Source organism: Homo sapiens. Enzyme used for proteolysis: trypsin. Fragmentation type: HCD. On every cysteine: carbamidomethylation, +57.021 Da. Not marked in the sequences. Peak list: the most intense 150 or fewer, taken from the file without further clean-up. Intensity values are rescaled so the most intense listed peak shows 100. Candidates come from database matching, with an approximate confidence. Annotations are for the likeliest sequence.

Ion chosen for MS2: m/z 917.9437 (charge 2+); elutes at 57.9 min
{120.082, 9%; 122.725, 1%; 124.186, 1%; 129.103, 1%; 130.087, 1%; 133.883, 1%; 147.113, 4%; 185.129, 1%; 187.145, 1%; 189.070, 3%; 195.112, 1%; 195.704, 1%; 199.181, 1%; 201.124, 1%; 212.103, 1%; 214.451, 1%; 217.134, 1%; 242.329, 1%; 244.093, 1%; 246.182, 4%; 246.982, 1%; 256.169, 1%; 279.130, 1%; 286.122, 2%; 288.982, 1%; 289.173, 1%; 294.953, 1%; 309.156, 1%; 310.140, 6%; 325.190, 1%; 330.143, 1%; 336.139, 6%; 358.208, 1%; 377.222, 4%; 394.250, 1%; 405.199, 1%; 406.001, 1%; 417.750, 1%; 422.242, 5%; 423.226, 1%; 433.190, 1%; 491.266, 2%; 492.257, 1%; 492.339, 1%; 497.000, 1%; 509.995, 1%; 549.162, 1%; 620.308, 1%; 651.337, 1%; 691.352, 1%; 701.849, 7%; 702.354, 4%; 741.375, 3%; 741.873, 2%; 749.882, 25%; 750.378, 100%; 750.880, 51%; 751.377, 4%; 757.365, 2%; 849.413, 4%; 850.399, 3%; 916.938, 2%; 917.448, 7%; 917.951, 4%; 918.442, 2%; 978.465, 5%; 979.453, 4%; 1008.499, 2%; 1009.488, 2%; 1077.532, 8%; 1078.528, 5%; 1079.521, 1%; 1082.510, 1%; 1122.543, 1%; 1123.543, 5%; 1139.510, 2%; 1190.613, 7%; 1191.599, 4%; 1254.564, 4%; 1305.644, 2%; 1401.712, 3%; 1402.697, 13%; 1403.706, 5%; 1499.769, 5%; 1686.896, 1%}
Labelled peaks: y1 +K = 147.113, y2 +V = 246.182, y3 +M = 377.222, y4 +N = 491.266, y5 +E = 620.308, y6 +A = 691.352, y8 +SA = 849.413, y9 +E = 978.465, y10 +V = 1077.532, y11 +I = 1190.613, y12 +N[Deamidated] = 1305.644, y13 +P = 1402.697, y13(2+) = 701.849, y14 +P = 1499.769, y14(2+) = 750.378, b2 +MG = 189.070, b3 +F = 336.139, b4 +P = 433.190, y1-18 = 129.103, y1-17 = 130.087, y14-18(2+) = 741.375, a4 = 405.199, int. PP = 195.112, int. EN = 244.093, int. PPN[Deamidated] = 310.140, int. PPN[Deamidated]I = 423.226, int. PPN[Deamidated]IVE = 651.337, F immonium = 120.082, y13(2+) iso1 = 702.354, y14-18(2+) iso1 = 741.873, y14(2+) iso1 = 750.880, y14(2+) iso2 = 751.377, y10 iso1 = 1078.528, y13 iso1 = 1403.706
Candidates:
1. MGFPPN[Deamidated]IVESAAENMVK | 0.99
PTMs: deamidation on N6
Elemental formula: C80H127N19O26S2
Matched intensity: 72%
Backbone bonds with an ion: 14 of 16
Species: Homo sapiens
Measured neutral mass: 1833.873 Da
Residues whose order the peaks leave open: M1-G2, S10-A11